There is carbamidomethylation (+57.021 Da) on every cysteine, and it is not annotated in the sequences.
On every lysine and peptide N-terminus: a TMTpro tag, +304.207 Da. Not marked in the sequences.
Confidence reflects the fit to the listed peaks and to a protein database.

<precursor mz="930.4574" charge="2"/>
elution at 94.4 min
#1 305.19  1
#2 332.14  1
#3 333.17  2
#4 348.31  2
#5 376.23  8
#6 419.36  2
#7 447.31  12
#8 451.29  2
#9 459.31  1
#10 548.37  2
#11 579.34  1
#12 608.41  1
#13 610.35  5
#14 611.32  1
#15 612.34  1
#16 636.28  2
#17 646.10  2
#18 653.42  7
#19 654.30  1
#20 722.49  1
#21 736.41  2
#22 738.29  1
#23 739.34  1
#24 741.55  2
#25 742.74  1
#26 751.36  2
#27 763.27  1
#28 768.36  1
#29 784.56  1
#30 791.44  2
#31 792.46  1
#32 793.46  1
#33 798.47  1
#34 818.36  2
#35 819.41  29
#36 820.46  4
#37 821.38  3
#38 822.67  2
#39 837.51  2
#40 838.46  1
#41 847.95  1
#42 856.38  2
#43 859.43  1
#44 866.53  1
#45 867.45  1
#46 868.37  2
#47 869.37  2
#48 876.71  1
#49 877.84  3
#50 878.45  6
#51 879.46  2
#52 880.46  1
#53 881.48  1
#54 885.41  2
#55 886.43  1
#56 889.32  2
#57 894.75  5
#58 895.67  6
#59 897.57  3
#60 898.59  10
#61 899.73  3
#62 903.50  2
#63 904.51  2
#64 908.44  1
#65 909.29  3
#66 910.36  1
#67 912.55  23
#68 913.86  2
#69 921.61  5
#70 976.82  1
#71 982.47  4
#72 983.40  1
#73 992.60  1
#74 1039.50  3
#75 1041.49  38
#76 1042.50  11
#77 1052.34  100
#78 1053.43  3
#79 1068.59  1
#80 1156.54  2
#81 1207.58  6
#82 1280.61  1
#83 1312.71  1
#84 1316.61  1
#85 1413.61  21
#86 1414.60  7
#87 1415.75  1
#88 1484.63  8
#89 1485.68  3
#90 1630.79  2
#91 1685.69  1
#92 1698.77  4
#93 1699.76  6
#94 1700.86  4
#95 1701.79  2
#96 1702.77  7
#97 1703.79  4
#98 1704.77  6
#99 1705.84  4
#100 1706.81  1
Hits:
1. AAPCDYGPAPAFYR 99%
Modifications: only the fixed ones
Explained intensity: 39%
Protein: Homeobox protein Hox-B6 (HOXB6, P17509)
Location: 69-82
Order not shown by the fragments: P3-C4, P8-A9, P10-R14
What each peak is:
  348.31 a1
  376.23 b1
  447.31 b2
  636.28 y5-NH3
  653.42 y5
  654.30 y5 M+1
  819.41 b5
  820.46 b5 M+1
  878.45 y8
  879.46 y8 M+1
  921.61 precursor-H2O 2+
  982.47 b6
  983.40 b6 M+1
  1039.50 b7
  1041.49 y9
  1042.50 y9 M+1
  1156.54 y10
  1207.58 b9
  1413.61 y12
  1414.60 y12 M+1
  1484.63 y13
  1485.68 y13 M+1

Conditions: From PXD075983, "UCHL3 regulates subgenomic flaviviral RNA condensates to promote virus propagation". The sample material stems from Homo sapiens. Sample conditions: strain: HEK293; material: streptavidin pulldown of cell lysate; extract: biotinylated proteins (BASU proximity labelling, streptavidin enrichment); mixed conditions: ZIKV sfRNA-BoxB or control RNA motif, Zika virus or mock infection. The protease used was trypsin. Tandem mass spectra were obtained on Q Exactive HF by means of CID fragmentation. Fragment tolerance: 0.5 m/z.